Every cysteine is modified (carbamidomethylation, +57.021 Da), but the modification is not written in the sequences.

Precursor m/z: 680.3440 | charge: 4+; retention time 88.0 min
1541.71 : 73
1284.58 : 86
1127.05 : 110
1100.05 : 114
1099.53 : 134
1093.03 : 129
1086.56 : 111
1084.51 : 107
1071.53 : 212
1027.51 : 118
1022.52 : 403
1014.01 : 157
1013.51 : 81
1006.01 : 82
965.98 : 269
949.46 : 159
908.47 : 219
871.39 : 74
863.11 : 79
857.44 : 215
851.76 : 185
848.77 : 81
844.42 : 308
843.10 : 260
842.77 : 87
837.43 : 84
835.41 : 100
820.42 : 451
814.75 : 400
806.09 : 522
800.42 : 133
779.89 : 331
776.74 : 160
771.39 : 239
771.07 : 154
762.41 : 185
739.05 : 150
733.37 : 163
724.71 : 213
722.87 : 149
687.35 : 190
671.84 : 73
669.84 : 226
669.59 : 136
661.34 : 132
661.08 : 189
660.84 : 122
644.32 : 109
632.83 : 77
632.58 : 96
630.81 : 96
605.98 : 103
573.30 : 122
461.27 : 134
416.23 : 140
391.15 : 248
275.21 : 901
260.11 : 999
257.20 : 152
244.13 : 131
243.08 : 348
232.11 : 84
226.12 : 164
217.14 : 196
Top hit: MQMLK[+43.0058]LDKENAIDRAEQAEADKK
Match probability: 85%
Lower-ranked matches: [+43.0058]-MQMLKLDKENAIDRAEQAEADKK [5%]; [+43.0058]-MQMLKLDKENALDRAEQAEADKK [5%]
Modifications: carbamylation on K5 | Intensity explained: 55% | Cleavages seen: 16 of 22 | Measured neutral mass: 2717.347 Da | Order not fixed by the main ion series: R14-Q17, A18-E19, A20-D21
Fragment matches (top candidate): {"a2": 232.11, "b2-17": 243.08, "internal DK": 244.13, "y2-18": 257.20, "b2": 260.11, "y2": 275.21, "b3": 391.15, "internal MLK[+43.0058]": 416.23, "y4": 461.27, "y10^2+": 573.30, "y16^3+": 605.98, "y11^2+": 630.81, "y17^3+": 644.32, "y6": 661.34, "y12^2+": 687.35, "y13^2+": 722.87, "y19^3+": 739.05, "b6-17": 771.39, "y20^3+": 776.74, "y14^2+": 779.89, "y21^3+": 820.42, "y15-18^2+": 835.41, "y15^2+": 844.42, "y22^3+": 863.11, "y16^2+": 908.47, "y17^2+": 965.98, "y18-17^2+": 1014.01, "y18^2+": 1022.52}

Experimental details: The sample comes from Homo sapiens. The sample: material: saphenous vein tissue; clinical group: varicose vein; extract: 4 M guanidine hydrochloride extract. Protease used: trypsin. Which fragmentation method? HCD.